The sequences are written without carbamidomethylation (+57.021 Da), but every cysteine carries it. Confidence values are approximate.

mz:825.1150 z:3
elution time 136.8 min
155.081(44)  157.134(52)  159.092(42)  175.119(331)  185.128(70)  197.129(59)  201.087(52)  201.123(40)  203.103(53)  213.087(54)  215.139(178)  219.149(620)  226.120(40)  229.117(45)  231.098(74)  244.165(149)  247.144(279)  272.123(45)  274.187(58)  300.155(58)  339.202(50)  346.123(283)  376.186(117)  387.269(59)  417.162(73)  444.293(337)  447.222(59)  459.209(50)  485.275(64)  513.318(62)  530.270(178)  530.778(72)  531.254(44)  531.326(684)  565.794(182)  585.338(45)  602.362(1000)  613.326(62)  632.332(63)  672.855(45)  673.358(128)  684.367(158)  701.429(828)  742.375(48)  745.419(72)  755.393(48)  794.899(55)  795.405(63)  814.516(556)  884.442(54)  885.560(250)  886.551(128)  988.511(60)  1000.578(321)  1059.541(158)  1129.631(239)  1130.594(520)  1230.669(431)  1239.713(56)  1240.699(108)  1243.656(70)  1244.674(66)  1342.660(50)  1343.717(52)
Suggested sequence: FVEAGKLDGAAAITEDALVASGLVR (99%)
Theoretical neutral mass: 2472.3224 Da | Error: +0.3 ppm | Share of listed intensity explained: 86% | Bond coverage: 20 of 24 | Organism: Ruegeria pomeroyi
What each peak is:
y6 602.362
y7 701.429
y5 531.326
a2 219.149
y8 814.516
b12 1130.594
y12 1230.669
y4 444.293
y1 175.119
y10 1000.578
int(TED) 346.123
b2 247.144
y9 885.560
y11 1129.631
b12(2+) 565.794
b11(2+) 530.270
int(IT) 215.139
b11 1059.541
b3 376.186
int(TE) 231.098
int(TEDA) 417.162
b7 745.419
int(AI) 185.128
b13 1243.656
b6 632.332
b16(2+)+i 795.405
b13-18(2+) 613.326
y5-18 513.318
b10 988.511
y3 387.269
b4 447.222
int(IT-18) 197.129
y2 274.187
int(VEA) 300.155
b16(2+) 794.899
int(TE-18) 213.087
int(TE-28) 203.103
int(AI-28) 157.134
int(EA) 201.087
int(ITED) 459.209
y6-17 585.338
b14(2+) 672.855
int(VE) 229.117
int(VE-28) 201.123

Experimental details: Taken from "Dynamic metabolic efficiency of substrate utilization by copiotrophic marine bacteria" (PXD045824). The study covers Alteromonas macleodii and Ruegeria pomeroyi DSS-3. Sample details: strain: DSS-3; material: cells; medium: acetate. Digestion enzyme: trypsin. Acquisition instrument: Orbitrap Fusion.